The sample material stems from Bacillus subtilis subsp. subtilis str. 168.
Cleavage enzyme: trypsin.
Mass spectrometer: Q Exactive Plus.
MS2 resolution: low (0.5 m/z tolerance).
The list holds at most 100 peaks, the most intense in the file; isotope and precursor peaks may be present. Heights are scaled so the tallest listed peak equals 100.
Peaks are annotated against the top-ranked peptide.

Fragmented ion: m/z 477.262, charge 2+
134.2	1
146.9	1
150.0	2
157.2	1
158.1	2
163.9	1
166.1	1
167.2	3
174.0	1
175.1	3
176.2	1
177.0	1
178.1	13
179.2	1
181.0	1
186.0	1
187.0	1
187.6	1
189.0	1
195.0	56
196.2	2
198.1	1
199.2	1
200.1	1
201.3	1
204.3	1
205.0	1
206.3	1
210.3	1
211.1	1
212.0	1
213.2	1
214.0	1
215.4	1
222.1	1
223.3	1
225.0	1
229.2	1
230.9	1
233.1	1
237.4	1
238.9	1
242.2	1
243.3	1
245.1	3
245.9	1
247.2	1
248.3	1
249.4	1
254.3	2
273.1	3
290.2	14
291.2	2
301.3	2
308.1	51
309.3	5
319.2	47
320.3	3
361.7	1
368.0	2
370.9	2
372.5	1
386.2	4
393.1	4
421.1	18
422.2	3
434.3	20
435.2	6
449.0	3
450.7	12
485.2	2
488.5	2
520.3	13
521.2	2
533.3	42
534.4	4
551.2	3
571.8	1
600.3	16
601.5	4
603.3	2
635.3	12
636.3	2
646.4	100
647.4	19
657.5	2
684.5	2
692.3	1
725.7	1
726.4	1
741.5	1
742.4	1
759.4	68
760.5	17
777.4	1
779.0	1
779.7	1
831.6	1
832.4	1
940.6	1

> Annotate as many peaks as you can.
y1+ 175.1 | y3+ 319.2 | y4+ 434.3 | y5+ 533.3 | y6+ 646.4 | y7+ 759.4 | y8++ 449.0 | b2+ 195.0 | b3+ 308.1 | b4+ 421.1 | b5+ 520.3 | b6+ 635.3 | y2-NH3+ 245.1 | y3-H2O+ 301.3 | b3-H2O+ 290.2 | a2+ 167.2 | b4+ isotope 422.2 | y4+ isotope 435.2 | b5+ isotope 521.2 | y5+ isotope 534.4 | b6+ isotope 636.3 | y6+ isotope 647.4 | y7+ isotope 760.5

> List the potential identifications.
GHILVDGSR (0.99)